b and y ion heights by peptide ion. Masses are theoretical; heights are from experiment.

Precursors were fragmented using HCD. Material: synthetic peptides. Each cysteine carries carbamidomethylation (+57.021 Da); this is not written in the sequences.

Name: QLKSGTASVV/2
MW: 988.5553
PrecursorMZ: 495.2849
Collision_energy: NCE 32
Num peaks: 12
118.086 97 y1
217.155 63 y2
242.150 15 b2
343.695 8 b7^2
387.211 13 b8^2
436.745 10 b9^2
615.346 11 b6
686.383 29 b7
748.420 34 y8
773.415 100 b8
861.504 8 y9
872.484 18 b9

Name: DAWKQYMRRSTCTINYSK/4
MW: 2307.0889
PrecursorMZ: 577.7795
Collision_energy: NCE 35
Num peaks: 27
147.113 100 y1
187.071 24 b2
199.108 9 y3^2
234.145 53 y2
373.151 3 b3
397.208 12 y3
412.542 1 b9^3
506.250 4 y12^3
511.251 14 y4
560.605 3 y13^3
562.261 19 b13^3
599.956 9 b14^3
603.291 31 y14^3
624.335 7 y5
629.304 4 b5
637.970 28 b15^3
645.989 73 y15^3
692.324 3 b16^3
693.351 7 y11^2
708.016 59 y16^3
725.383 4 y6
731.695 5 y17^3
842.888 9 b13^2
899.430 14 b14^2
904.433 5 y14^2
956.451 28 b15^2
968.480 4 y15^2

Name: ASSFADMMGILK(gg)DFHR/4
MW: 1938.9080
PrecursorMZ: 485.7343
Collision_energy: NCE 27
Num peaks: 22
159.076 10 b2
175.119 9 y1
230.127 2 y3^2
312.178 6 y2
408.709 7 y5^2
410.885 3 y9^3
459.246 7 y3
464.214 3 b5
465.251 31 y6^2
521.793 10 y7^2
550.304 100 y8^2
574.273 10 y4
579.241 14 b6
615.824 39 y9^2
681.344 11 y10^2
710.281 9 b7
738.858 21 y11^2
774.377 35 y12^2
816.411 15 y5
847.911 6 y13^2
929.495 14 y6
1099.601 3 y8

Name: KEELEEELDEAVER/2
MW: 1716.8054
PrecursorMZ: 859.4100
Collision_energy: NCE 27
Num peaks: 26
175.119 27 y1
258.145 22 b2
304.162 19 y2
387.187 26 b3
403.230 12 y3
474.267 27 y4
500.271 28 b4
603.310 74 y5
629.314 44 b5
718.337 51 y6
758.357 33 b6
795.362 8 y13^2
831.421 59 y7
887.399 22 b7
960.463 59 y8
1000.483 24 b8
1089.506 98 y9
1115.510 39 b9
1218.548 100 y10
1244.553 10 b10
1315.590 8 b11
1331.633 56 y11
1414.658 11 b12
1460.675 66 y12
1543.701 6 b13
1589.718 50 y13

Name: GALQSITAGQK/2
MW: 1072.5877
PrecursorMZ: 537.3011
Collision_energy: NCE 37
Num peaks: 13
129.066 11 b2
147.113 15 y1
242.150 50 b3
275.171 9 y2
332.193 40 y3
370.208 2 b4
403.230 39 y4
457.241 1 b5
504.278 63 y5
617.362 28 y6
704.394 100 y7
832.452 28 y8
945.536 4 y9